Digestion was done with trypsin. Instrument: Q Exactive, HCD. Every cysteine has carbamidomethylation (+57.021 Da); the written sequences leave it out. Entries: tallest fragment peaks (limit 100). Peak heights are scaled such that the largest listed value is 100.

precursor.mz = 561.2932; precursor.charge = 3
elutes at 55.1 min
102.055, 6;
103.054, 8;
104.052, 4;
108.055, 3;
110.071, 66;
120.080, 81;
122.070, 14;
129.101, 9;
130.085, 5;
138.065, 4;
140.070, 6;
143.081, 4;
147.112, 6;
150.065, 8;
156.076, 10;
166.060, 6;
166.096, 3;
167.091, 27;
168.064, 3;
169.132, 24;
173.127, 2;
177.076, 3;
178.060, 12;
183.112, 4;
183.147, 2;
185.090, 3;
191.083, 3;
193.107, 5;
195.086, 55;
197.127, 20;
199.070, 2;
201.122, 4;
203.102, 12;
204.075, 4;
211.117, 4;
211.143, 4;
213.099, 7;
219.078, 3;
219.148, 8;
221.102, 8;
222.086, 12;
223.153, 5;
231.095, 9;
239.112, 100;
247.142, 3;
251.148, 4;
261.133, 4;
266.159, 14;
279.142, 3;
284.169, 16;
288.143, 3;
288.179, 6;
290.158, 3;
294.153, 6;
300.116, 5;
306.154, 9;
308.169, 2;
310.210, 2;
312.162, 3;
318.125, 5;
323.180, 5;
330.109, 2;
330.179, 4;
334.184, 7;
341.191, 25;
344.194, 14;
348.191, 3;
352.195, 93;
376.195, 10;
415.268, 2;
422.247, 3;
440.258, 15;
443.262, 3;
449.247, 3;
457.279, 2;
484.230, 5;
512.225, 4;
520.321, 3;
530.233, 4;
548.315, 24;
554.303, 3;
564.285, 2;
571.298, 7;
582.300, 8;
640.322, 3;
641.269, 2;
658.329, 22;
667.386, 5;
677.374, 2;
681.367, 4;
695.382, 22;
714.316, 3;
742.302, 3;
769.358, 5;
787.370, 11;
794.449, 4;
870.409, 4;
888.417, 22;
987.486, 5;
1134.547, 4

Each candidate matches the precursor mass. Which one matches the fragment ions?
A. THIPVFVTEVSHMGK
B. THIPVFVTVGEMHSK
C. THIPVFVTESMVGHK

C, namely THIPVFVTESMVGHK.

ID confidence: 0.99
Ions assigned: y_1 147.11; y_2 284.17; y_3 341.19; y_4 440.26; y_5 571.30; y_6 658.33; y_7 787.37; y_8 888.42; y_9 987.49; y_10 1134.55; b_2 239.11; b_3 352.20; b_4 449.25; b_5 548.32; b_6 695.38; b_6^2+ 348.19; b_7 794.45; y_1-H2O 129.10; y_1-NH3 130.09; y_2-H2O 266.16; y_3-H2O 323.18; y_4-H2O 422.25; y_6-H2O 640.32; y_7-H2O 769.36; y_8-H2O 870.41; b_2-H2O 221.10; b_3-H2O 334.18; b_6-H2O 677.37; a_2 211.12; a_5 520.32; a_6 667.39; int. GH-CO 167.09; int. PV-CO 169.13; int. VT-CO 173.13; int. VT-H2O 183.11; int. IP-CO 183.15; int. SM-CO 191.08; int. GH 195.09; int. PV 197.13; int. VT 201.12; int. TE-CO 203.10; int. IP 211.14; int. SM 219.08; int. VF-CO 219.15; int. HI-CO 223.15; int. TE 231.10; int. VF 247.14; int. HI 251.15; int. VGH 294.15; int. TES-H2O 300.12; int. IPV 310.21; int. TES 318.13; int. PVF 344.19; int. PVFV 443.26; int. IPVF 457.28; imm. E 102.06; imm. M 104.05; imm. H 110.07; imm. F 120.08